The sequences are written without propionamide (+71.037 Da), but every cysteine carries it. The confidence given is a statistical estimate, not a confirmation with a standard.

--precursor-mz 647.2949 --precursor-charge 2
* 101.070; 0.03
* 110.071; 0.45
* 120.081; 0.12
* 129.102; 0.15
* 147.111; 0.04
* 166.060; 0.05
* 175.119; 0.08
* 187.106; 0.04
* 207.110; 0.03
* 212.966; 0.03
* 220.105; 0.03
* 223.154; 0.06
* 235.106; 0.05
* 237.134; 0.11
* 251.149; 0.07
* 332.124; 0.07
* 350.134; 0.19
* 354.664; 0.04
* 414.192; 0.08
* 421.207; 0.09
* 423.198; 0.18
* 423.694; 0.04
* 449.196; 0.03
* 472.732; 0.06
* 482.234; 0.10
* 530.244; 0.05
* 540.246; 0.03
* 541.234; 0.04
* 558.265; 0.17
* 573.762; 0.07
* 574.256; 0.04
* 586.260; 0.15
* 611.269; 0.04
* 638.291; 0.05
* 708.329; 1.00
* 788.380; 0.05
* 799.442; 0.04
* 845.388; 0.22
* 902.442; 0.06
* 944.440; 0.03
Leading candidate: FSDVHPEYGSR [confident]
Chemical formula: C57H80N16O19
Monoisotopic mass: 1292.5786 Da
Precursor mass error: -2.6 ppm
Cleavages seen: 7 of 10
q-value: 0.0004
Protein's organism: Bos taurus
Peptide ends: one end was not made by the enzyme
Order taken from the database: P6-E7, Y8-S10
Fragment assignments: H immonium at 110.07; F immonium at 120.08; y1 at 175.12; a2 at 207.11; b2 at 235.11; internal VH at 237.13; b3-H2O at 332.12; b3 at 350.13; y6^2+ at 354.66; y7-H2O^2+ at 414.19; y7^2+ at 423.20; y8^2+ at 472.73; y4 at 482.23; y9^2+ at 530.24; a5 at 558.27; y10^2+ at 573.76; b5 at 586.26; p-H2O^2+ at 638.29; y6 at 708.33; y7 at 845.39

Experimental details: The biological material was derived from Bos taurus. Sample conditions: strain: German Holstein; material: kidney cortex and medulla; medium: total mixed ration, 15% crude protein. Digestion of the proteins employed trypsin. Instrument: Q Exactive HF.